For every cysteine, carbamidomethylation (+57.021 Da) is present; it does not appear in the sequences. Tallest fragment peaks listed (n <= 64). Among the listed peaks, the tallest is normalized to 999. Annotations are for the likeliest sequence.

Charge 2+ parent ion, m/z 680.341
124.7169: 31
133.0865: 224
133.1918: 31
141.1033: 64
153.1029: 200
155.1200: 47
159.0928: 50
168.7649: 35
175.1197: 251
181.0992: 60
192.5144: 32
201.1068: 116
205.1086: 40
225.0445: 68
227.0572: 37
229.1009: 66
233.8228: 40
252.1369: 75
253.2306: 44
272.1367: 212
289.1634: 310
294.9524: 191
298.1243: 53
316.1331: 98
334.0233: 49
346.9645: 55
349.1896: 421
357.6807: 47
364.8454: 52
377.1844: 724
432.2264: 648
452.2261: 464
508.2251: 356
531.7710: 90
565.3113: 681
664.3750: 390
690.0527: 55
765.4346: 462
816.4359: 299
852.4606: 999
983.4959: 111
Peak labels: y1 at 175.1197 | y2 at 289.1634 | y3 at 452.2261 | y4 at 565.3113 | y5 at 664.3750 | y6 at 765.4346 | y7 at 852.4606 | y8 at 983.4959 | b4 at 377.1844 | b5 at 508.2251 | y2-NH3 at 272.1367 | y9-H2O(2+) at 531.7710 | a2 at 181.0992 | a3 at 252.1369 | a4 at 349.1896 | internal-PM-CO at 201.1068 | internal-PM at 229.1009 | internal-PMS-H2O at 298.1243 | internal-PMS at 316.1331
Leading candidate: [Gln->pyro-Glu]-QPAPMSTVLYNR - 0.98
Elemental formula: C60H94N16O18S | Monoisotopic mass: 1358.6653 Da | Explained intensity: 72% | Cleavages seen: 8 of 11 | From protein: NudC domain-containing protein 1 (NUDCD1, Q96RS6) | Protein positions: 522-533 | Precursor neutral mass: 1358.667 Da

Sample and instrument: Species sampled: Homo sapiens. Enzyme used for proteolysis: trypsin. Fragmentation mode: HCD.